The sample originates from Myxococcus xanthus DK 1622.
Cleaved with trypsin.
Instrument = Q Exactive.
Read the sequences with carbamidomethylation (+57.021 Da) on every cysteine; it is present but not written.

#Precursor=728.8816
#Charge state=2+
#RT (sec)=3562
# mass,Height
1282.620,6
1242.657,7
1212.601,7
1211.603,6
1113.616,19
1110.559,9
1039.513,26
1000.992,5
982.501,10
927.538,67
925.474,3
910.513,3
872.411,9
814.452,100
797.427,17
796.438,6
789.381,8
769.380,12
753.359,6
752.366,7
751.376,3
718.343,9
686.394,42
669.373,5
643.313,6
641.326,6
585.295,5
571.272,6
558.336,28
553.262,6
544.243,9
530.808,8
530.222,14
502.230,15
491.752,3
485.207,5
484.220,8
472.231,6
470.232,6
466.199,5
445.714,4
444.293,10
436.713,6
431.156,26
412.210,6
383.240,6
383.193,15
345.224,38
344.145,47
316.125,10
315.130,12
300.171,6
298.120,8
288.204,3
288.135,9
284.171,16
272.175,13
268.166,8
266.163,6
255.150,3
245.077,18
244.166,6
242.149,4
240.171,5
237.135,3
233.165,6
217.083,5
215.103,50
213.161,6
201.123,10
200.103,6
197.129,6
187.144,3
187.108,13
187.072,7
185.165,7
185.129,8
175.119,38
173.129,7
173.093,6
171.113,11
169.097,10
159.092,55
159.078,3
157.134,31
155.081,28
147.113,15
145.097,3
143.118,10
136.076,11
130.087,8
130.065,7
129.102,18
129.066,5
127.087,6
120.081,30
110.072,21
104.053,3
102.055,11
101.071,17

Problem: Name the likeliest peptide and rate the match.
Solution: VDEWLQQNVGIR (confident)

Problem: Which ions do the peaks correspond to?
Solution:
* 175.119 = y1
* 288.204 = y2
* 345.224 = y3
* 444.293 = y4
* 558.336 = y5
* 686.394 = y6
* 814.452 = y7
* 927.538 = y8
* 1113.616 = y9
* 1242.657 = y10
* 215.103 = b2
* 344.145 = b3
* 530.222 = b4
* 643.313 = b5
* 669.373 = y6-NH3
* 797.427 = y7-NH3
* 910.513 = y8-NH3
* 753.359 = b6-H2O
* 187.108 = a2
* 502.230 = a4
* 143.118 = int GI-CO
* 171.113 = int GI
* 217.083 = int DE-CO
* 242.149 = int LQ
* 245.077 = int DE
* 272.175 = int WL-CO
* 300.171 = int WL
* 431.156 = int DEW
* 544.243 = int DEWL
* 101.071 = imm(Q)
* 102.055 = imm(E)
* 159.092 = imm(W)